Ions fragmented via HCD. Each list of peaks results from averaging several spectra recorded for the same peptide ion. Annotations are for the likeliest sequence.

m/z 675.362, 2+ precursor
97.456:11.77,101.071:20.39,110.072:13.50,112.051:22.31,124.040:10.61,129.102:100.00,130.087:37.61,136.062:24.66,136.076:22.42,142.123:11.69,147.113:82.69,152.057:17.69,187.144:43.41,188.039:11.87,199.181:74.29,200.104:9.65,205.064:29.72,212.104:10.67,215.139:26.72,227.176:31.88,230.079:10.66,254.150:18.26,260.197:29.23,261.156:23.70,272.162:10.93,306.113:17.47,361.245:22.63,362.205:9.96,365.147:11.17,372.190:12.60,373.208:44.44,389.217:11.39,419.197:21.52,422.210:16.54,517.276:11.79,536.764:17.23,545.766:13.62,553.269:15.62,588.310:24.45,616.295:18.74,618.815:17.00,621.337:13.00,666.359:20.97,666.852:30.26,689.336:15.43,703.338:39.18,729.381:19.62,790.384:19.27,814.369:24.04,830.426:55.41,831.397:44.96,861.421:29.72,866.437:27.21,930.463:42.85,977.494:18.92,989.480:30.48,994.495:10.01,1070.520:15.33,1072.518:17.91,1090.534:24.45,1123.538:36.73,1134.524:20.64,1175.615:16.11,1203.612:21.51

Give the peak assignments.
147.113 = y1 +K, 260.197 = y2 +L, 361.245 = y3 +T, 689.336 = b6, 790.384 = b7 +T, 861.421 = b8 +A, 989.480 = b9 +Q, 1090.534 = b10 +T, 545.766 = b10++, 1203.612 = b11 +L, 129.102 = y1-H2O, 130.087 = y1-NH3, 1175.615 = y11-H2O, 588.310 = y11-H2O++, 1072.518 = b10-H2O, 536.764 = b10-H2O++, 666.359 = precursor-H2O++, 666.852 = precursor-NH3++, 419.197 = int(APSY), 101.071 = immonium Q, 136.076 = immonium Y

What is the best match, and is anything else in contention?
RNAPSYTAQTLK [98%]

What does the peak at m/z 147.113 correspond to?
That's y1 at m/z 147.113, in other words the last residue (K), charge 1+.